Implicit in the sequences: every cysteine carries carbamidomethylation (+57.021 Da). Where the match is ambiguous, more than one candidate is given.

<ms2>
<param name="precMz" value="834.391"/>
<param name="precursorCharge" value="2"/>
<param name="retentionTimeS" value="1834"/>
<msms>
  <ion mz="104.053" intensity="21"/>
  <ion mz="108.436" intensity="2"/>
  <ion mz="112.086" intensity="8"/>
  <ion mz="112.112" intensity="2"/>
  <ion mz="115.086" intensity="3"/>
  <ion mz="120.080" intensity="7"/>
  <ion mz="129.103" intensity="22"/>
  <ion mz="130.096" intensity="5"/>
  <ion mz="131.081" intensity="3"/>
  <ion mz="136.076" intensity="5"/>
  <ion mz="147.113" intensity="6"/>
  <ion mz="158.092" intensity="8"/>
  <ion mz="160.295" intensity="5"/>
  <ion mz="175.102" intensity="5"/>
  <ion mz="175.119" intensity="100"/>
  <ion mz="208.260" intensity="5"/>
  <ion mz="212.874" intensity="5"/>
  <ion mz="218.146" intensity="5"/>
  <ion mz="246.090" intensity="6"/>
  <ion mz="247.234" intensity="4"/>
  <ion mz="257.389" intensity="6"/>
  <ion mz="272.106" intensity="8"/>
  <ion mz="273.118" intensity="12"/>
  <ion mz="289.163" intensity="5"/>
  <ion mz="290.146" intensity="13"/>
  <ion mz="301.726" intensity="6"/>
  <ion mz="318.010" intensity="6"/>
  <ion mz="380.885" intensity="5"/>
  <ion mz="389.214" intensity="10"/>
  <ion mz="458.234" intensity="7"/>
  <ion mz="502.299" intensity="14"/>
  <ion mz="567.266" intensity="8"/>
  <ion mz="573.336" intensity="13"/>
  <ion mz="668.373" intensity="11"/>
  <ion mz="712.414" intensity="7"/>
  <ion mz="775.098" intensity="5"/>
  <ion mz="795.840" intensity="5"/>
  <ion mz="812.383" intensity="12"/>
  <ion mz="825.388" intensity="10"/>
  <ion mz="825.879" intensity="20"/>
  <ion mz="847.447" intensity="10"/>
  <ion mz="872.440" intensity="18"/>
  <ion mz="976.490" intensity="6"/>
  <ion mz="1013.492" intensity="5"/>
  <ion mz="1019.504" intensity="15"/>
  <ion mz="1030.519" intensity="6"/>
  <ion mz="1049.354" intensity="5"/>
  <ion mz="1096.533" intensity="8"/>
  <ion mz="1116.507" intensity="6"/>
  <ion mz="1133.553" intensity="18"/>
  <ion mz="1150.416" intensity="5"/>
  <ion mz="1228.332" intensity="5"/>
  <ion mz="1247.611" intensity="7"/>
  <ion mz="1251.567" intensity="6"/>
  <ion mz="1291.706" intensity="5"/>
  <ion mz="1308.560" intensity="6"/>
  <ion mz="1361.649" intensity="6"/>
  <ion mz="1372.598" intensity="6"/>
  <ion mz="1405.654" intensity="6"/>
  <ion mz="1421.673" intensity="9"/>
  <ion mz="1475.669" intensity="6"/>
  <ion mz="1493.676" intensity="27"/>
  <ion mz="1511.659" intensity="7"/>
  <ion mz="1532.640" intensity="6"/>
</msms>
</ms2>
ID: GTMNNNFCRALVDR [very likely]
Elemental formula: C67H110N24O22S2
Theoretical neutral mass: 1666.7668 Da
Backbone bonds with an ion: 5 of 13
Observed mass: 1666.767 Da
Peak identities:
- immonium M, 104.053
- immonium R-17, 112.086
- immonium F, 120.080
- a(2), 131.081
- y(1)-17, 158.092
- y(1), 175.119
- int MN, 246.090
- b(3)-18, 272.106
- y(2)-17, 273.118
- y(2), 290.146
- y(3), 389.214
- y(4), 502.299
- y(5), 573.336
- y(6)-17, 712.414
- p-18^2+, 825.388
- p-17^2+, 825.879
- y(7)-17, 872.440
- y(8)-17, 1019.504
- y(9)-17, 1133.553
- y(11)-17, 1361.649
- b(13), 1493.676

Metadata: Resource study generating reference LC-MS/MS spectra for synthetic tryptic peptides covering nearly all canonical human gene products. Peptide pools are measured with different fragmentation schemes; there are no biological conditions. Experimental condition: run type: standard. The experiment used HCD for fragmentation. Sample: chemically synthesised peptides.